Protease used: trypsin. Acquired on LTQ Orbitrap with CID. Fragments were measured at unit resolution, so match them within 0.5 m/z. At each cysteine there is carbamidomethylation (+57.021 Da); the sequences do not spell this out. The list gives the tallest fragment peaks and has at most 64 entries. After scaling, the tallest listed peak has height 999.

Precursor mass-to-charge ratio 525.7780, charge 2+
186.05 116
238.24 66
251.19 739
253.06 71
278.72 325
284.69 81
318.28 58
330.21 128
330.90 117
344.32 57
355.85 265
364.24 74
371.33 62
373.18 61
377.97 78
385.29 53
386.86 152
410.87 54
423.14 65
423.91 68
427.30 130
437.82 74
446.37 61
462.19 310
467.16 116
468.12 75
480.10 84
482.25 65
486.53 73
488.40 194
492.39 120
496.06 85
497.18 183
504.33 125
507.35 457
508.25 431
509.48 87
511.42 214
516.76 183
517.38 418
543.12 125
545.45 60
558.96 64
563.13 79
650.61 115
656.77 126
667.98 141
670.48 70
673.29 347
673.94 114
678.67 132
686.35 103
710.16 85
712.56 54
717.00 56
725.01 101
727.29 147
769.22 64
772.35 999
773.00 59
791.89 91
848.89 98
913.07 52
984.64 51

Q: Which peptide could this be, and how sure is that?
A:
  DYVNADLLK (prob. 99%)

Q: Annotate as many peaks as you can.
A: 373.18 y3; 488.40 y4; 673.29 y6; 772.35 y7; 386.86 y7++; 492.39 b4; 563.13 b5; 251.19 a2; 516.76 precursor-H2O++

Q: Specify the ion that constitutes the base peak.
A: m/z: 772.35 | Ion: y7 | Description: the last 7 residues (VNADLLK), charge 1+

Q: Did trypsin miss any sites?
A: None present.